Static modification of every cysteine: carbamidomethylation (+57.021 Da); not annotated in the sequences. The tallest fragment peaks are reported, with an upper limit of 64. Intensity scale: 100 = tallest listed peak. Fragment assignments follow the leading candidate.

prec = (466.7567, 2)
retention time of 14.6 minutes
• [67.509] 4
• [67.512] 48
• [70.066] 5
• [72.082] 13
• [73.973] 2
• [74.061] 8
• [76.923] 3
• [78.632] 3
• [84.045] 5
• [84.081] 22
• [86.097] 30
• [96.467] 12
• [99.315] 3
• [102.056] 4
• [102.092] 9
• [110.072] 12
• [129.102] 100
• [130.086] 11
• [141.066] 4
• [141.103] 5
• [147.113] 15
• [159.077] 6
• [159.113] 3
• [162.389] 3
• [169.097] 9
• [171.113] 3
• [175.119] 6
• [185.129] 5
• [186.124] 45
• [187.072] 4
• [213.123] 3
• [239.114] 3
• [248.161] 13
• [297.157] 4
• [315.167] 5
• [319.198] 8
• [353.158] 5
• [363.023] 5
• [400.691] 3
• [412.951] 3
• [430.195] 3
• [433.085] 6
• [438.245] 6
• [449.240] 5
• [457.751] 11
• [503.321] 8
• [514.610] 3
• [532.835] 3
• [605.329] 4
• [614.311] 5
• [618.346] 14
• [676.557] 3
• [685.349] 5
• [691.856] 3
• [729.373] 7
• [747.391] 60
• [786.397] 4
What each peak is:
- 74.061: imm(T)
- 84.045: imm(E-H2O)
- 84.081: imm(K-NH3)
- 86.097: imm(L/I)
- 102.056: imm(E)
- 129.102: y1-H2O
- 130.086: y1-NH3
- 147.113: y1
- 159.077: internal DA-CO
- 169.097: b2-NH3
- 185.129: internal AL
- 186.124: b2
- 187.072: internal DA
- 248.161: y2
- 297.157: b3-H2O
- 315.167: b3
- 319.198: y3
- 430.195: b4
- 438.245: y8²⁺
- 457.751: parent-H2O²⁺
- 503.321: y5
- 614.311: b6
- 618.346: y6
- 685.349: b7
- 729.373: y7-H2O
- 747.391: y7
- 786.397: b8
Candidate peptides:
1. GKEDALATK: confident, 99%
Error: +1.5 ppm; Bonds covered: 7 of 8; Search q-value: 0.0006; Order not shown by the fragments: A5-L6

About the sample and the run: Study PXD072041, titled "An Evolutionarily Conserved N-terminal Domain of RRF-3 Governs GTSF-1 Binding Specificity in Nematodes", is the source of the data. Species in the dataset: Caenorhabditis briggsae and Pristionchus pacificus. The sample: material: whole animals (gravid adults); genotype: wild type; treatment: IgG control (rabbit IgG); time: adult; extract: immunoprecipitation. Proteolytic enzyme: trypsin. Instrument and fragmentation method: Q Exactive Plus, HCD.